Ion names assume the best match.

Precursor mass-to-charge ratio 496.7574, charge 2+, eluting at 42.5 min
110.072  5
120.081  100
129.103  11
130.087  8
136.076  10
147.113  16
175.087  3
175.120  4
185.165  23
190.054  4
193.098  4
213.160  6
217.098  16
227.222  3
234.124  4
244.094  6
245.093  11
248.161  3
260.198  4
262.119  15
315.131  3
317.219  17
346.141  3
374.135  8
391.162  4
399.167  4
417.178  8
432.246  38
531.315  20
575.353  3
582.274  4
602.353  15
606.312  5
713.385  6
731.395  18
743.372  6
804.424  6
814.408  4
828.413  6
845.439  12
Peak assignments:
y1 +K: 147.113
y2 +L: 260.198
y3 +G: 317.219
y4 +N[Deamidated]: 432.246
y5 +V: 531.315
y6 +A: 602.353
y7 +E: 731.395
y8 +N: 845.439
b2 +FN: 262.119
b3 +E: 391.162
y1-H2O: 129.103
y1-NH3: 130.087
y7-H2O: 713.385
y8-NH3: 828.413
b2-NH3: 245.093
b3-NH3: 374.135
a2: 234.124
int(NE): 244.094
int(NEA): 315.131
F immonium: 120.081
Peptide call: FNEAVN[Deamidated]GLK (99%)
Modified residues: deamidation on N6
Elemental formula: C44H69N11O15
Theoretical neutral mass: 991.4975 Da
Explained intensity: 72%
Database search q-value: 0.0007
Species: Danio rerio
Observed mass: 991.500 Da
Residues whose order the peaks leave open: none

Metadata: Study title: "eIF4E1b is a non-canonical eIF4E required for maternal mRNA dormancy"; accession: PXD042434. Origin (species): Danio rerio. The study asks how the germline-specific cap-binding protein eIF4E1b stores and represses maternal mRNAs in zebrafish. Interaction partners were identified by anti-GFP immunoprecipitation with mass spectrometry from oocytes and embryos expressing GFP-tagged eIF4E1b or eIF4E1c, with wild-type lysates as bead controls. TMT proteomics of embryo stages and proteomics of mutant gonads were also performed. Protease for the digest: trypsin. The fragments were produced by HCD.